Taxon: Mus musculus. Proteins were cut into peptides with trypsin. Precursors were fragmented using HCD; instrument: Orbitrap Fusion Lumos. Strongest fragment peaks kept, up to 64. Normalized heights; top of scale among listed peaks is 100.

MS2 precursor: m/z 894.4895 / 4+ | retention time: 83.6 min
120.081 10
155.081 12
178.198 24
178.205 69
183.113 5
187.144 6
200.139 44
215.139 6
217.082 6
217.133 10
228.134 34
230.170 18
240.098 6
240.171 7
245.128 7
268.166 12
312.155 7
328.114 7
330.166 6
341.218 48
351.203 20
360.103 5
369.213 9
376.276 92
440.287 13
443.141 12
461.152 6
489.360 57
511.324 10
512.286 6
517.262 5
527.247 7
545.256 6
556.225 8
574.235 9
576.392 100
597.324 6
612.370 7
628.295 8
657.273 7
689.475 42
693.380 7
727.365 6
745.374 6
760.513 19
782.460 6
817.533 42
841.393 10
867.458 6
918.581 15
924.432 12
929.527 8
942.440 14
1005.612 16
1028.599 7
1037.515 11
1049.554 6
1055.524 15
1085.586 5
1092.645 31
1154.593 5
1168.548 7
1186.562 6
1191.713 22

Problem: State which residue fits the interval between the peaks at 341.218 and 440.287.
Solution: The peaks are 99.069 apart, matching valine (V) with residue mass 99.068.

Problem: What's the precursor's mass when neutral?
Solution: The m/z less the proton mass (1.00728), all multiplied by 4, is 3573.929 Da.

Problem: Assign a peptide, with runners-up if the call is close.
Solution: NILVATGSEVTPFPGITIDEDTIVSSTGALSLK[TMT6plex] (confident)

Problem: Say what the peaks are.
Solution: 120.081 imm. F; 155.081 int PG; 187.144 int IT-CO; 200.139 a2; 215.139 int IT; 217.082 int SE; 217.133 int PF-CO; 228.134 b2; 230.170 cleaved tag; 245.128 int PF; 268.166 int PGI; 312.155 int EVT-H2O; 330.166 int EVT; 341.218 b3; 360.103 int DED; 369.213 int PGIT; 376.276 y1; 440.287 b4; 461.152 int DEDT; 489.360 y2; 511.324 b5; 512.286 int PFPGI; 576.392 y3; 597.324 int PGITID; 612.370 b6; 689.475 y4; 760.513 y5; 817.533 y6; 867.458 b9-H2O; 918.581 y7; 1005.612 y8; 1085.586 b11; 1092.645 y9; 1191.713 y10

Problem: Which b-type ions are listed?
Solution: b2, b3, b4, b5, b6 and b11.